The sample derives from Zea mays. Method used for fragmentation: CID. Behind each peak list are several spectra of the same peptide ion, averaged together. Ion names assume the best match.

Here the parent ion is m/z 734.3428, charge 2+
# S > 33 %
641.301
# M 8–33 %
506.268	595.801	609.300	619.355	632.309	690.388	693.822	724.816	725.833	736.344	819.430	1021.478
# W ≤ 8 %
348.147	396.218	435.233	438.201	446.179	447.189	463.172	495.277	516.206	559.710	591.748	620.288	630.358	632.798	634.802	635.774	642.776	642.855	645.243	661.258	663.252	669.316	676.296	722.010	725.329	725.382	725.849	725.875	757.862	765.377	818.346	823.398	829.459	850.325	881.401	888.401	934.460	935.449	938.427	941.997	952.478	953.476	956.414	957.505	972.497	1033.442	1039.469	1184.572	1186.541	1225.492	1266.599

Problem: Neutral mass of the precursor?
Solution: It comes to 1466.671 Da, via (m/z − 1.00728) × 2.

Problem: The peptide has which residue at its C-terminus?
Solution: R, that is, arginine.

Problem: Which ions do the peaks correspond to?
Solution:
y3 +LM[+15.9949]R: 435.233
y4 +A: 506.268
y5 +I: 619.355
y6 +A: 690.388
y7 +E: 819.430
y8 +D: 934.460
y9 +S: 1021.478
y10 +Y: 1184.572
y11 2+ +P: 641.301
b4: 447.189
b10: 1033.442
y11-CH4SO 2+: 609.300
y11-H2O 2+: 632.309
y11-NH3 2+: 632.798
b5-H2O: 516.206
precursor-H2O 2+: 725.329
precursor-NH3 2+: 725.833
PYS internal: 348.147
PYSD internal: 463.172
PYSDEA internal: 663.252
y8 isotope: 935.449

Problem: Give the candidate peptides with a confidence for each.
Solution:
1) GEPYSDEAIALM[+15.9949]R [99%]

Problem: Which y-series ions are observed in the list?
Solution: y3, y4, y5, y6, y7, y8, y9, y10 and y11.